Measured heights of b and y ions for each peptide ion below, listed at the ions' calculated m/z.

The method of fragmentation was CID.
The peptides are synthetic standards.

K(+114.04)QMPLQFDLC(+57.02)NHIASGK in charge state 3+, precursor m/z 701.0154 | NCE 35
204.134 1 y2+
291.166 10 y3+
356.694 5 b5++
362.203 13 y4+
363.698 4 y7++
371.204 15 b2+
420.723 2 b6++
443.714 6 y8++
475.287 9 y5+
494.258 3 b7++
500.256 26 y9++
502.244 30 b3+
551.771 4 b8++
557.769 7 y10++
599.297 4 b4+
608.313 13 b9++
612.346 9 y6+
631.303 16 y11++
688.328 5 b10++
712.381 7 b5+
726.389 10 y7+
745.350 2 b11++
751.875 6 y13++
800.401 100 y14++
813.879 9 b12++
840.440 12 b6+
865.921 49 y15++
870.421 17 b13++
886.420 18 y8+
905.940 15 b14++
929.951 7 y16++
949.456 9 b15++
977.967 4 b16++
987.508 6 b7+
999.504 10 y9+
1102.535 7 b8+
1114.531 7 y10+
1215.619 2 b9+
1261.599 6 y11+

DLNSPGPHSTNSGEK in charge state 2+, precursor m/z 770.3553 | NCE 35
229.118 2 b2+
333.177 3 y3+
343.161 5 b3+
420.209 6 y4+
430.193 12 b4+
478.725 6 y9++
507.236 9 y10++
534.252 5 y5+
555.762 93 y11++
584.267 2 b6+
599.278 47 y12++
635.299 10 y6+
656.300 32 y13++
697.303 2 b14++
712.842 59 y14++
722.332 29 y7+
818.379 13 b8+
859.390 5 y8+
905.411 6 b9+
956.443 18 y9+
1006.459 3 b10+
1013.465 18 y10+
1110.517 100 y11+
1120.502 6 b11+
1197.549 14 y12+
1207.534 4 b12+
1264.555 3 b13+
1311.592 2 y13+
1393.598 12 b14+

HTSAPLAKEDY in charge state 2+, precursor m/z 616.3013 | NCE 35
239.114 7 b2+
397.183 3 b4+
468.251 5 b9++
525.764 20 b10++
554.246 4 y4+
607.320 100 b6+
625.283 2 y5+
678.357 6 b7+
806.452 5 b8+
835.420 8 y7+
906.457 2 y8+
993.489 12 y9+
1094.536 4 y10+

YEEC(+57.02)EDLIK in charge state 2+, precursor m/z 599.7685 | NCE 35
260.197 3 y2+
293.113 29 b2+
373.281 5 y3+
422.156 7 b3+
453.715 4 y7++
488.308 6 y4+
518.237 2 y8++
582.186 8 b4+
617.350 7 y5+
711.229 2 b5+
777.381 25 y6+
826.256 3 b6+
906.424 100 y7+
939.340 4 b7+
1035.466 8 y8+
1052.424 10 b8+

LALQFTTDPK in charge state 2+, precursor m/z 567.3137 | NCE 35
244.166 46 y2+
359.193 56 y3+
426.271 64 b4+
460.240 23 y4+
561.288 29 y5+
573.340 5 b5+
674.387 13 b6+
708.356 100 y6+
775.435 42 b7+
890.462 38 b8+
987.515 1 b9+

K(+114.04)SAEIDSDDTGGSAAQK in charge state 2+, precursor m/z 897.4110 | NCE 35
275.171 2 y2+
330.177 10 b2+
346.208 6 y3+
401.214 14 b3+
417.246 8 y4+
504.278 5 y5+
530.257 21 b4+
561.299 9 y6+
618.321 19 y7+
643.341 45 b5+
645.776 2 b12++
697.307 2 y14++
719.368 48 y8+
724.810 2 b14++
758.368 39 b6+
760.329 1 b15++
824.358 7 b16++
834.395 40 y9+
845.400 10 b7+
949.422 16 y10+
960.427 17 b8+
1036.454 67 y11+
1075.454 29 b9+
1151.481 100 y12+
1176.501 12 b10+
1233.523 5 b11+
1264.565 54 y13+
1290.544 4 b12+
1377.576 7 b13+
1393.608 23 y14+
1448.614 9 b14+
1464.645 35 y15+
1519.651 12 b15+
1551.677 8 y16+
1647.709 6 b16+

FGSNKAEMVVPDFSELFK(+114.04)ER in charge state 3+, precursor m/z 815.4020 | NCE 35
304.162 7 y2+
347.188 1 y4++
403.730 1 y5++
406.172 1 b4+
433.197 4 b8++
468.251 7 y6++
482.731 13 b9++
511.767 2 y7++
532.266 11 b10++
534.267 5 b5+
546.299 27 y3+
580.792 2 b11++
585.301 5 y8++
605.304 2 b6+
638.306 4 b12++
642.815 2 y9++
691.341 100 y10++
693.368 49 y4+
711.840 3 b13++
734.347 12 b7+
740.875 43 y11++
755.356 3 b14++
790.409 4 y12++
806.452 25 y5+
819.877 1 b15++
855.930 2 y13++
865.387 14 b8+
876.419 5 b16++
920.451 2 y14++
935.495 14 y6+
949.953 3 b17++
955.969 3 y15++
964.456 45 b9+
1020.017 2 y16++
1022.527 19 y7+
1063.524 84 b10+
1071.022 4 b18++
1120.554 1 y18++
1135.544 8 b19++
1149.065 1 y19++
1160.577 1 b11+
1169.595 5 y8+
1275.604 4 b12+
1284.622 4 y9+
1381.675 42 y10+
1422.672 1 b13+
1480.743 2 y11+

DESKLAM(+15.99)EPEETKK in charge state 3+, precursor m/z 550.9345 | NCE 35
230.606 2 b4++
245.077 19 b2+
275.208 1 y2+
332.109 3 b3+
366.200 58 y6++
376.255 5 y3+
396.184 4 b7++
460.204 5 b4+
504.239 8 y8++
505.298 9 y4+
539.758 15 y9++
573.288 3 b5+
596.300 19 y10++
634.341 8 y5+
638.274 2 b11++
644.325 7 b6+
660.347 8 y11++
703.863 100 y12++
731.393 58 y6+
752.845 2 b13++
768.385 3 y13++
791.360 7 b7+
860.436 9 y7+
920.403 15 b8+

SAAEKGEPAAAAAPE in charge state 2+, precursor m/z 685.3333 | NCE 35
245.113 44 y2+
316.150 8 y3+
359.156 1 b4+
387.187 2 y4+
458.225 3 y5+
487.251 2 b5+
492.243 5 b11++
527.762 18 b12++
529.262 7 y6+
544.273 3 b6+
563.280 20 b13++
570.780 1 y12++
600.299 2 y7+
606.299 6 y13++
611.807 15 b14++
641.817 11 y14++
673.315 12 b7+
697.352 11 y8+
770.368 1 b8+
826.394 1 y9+
841.405 3 b9+
883.416 2 y10+
912.442 9 b10+
983.479 7 b11+
1011.511 2 y11+
1054.516 16 b12+
1125.553 100 b13+